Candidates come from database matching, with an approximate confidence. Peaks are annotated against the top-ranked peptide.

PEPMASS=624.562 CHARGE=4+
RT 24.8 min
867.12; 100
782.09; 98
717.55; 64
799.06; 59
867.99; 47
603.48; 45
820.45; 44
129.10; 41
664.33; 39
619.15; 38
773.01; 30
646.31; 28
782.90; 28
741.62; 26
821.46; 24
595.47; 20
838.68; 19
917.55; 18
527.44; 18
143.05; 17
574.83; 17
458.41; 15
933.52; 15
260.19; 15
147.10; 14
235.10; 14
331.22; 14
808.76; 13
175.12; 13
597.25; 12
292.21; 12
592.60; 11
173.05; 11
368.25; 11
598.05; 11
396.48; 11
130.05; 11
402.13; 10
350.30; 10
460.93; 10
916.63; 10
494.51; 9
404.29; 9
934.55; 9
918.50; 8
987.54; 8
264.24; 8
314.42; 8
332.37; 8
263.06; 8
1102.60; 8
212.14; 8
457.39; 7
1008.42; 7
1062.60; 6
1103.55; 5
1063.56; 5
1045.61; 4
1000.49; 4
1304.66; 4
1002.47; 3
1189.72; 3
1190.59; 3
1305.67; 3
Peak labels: 147.10 -> y1 | 260.19 -> y2 | 331.22 -> y3 | 527.44 -> y5 | 917.55 -> y9 | 1045.61 -> y10 | 1189.72 -> y12 | 595.47 -> y12++ | 1304.66 -> y13 | 717.55 -> y14++ | 782.09 -> y15++ | 838.68 -> y16++ | 867.12 -> y17++ | 916.63 -> y18++ | 292.21 -> b3 | 664.33 -> b7 | 820.45 -> b9 | 933.52 -> b10 | 1062.60 -> b11 | 129.10 -> y1-H2O | 773.01 -> y15-H2O++ | 646.31 -> b7-H2O | 264.24 -> y5++ or a3 | 821.46 -> b9 isotope | 918.50 -> y9 isotope | 934.55 -> b10 isotope | 1063.56 -> b11 isotope | 1190.59 -> y12 isotope | 1305.67 -> y13 isotope
Ranking:
1) GPHPSSTVGLEEDSGKESSSPVALK, very strong, 99%
Share of listed intensity explained: 56% | Neutral mass: 2494.219 Da | Order not fixed by the main ion series: G1-H3, P4-T7, S14-G15, E17-S20, P21-V22

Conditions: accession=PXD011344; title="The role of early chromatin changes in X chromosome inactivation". Derived from Mus musculus. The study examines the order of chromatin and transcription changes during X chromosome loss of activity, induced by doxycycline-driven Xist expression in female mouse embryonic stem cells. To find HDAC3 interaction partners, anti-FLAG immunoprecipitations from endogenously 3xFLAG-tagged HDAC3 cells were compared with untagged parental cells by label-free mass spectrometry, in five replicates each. Sample conditions: strain: TX1072 female embryonic stem cell line or derived clone; material: embryonic stem cell nuclear extract; extract: anti-FLAG immunoprecipitation, on-bead digest. Proteins were proteolysed with trypsin. Measured on Orbitrap Fusion (HCD). Fragment m/z values are accurate only to about 0.5.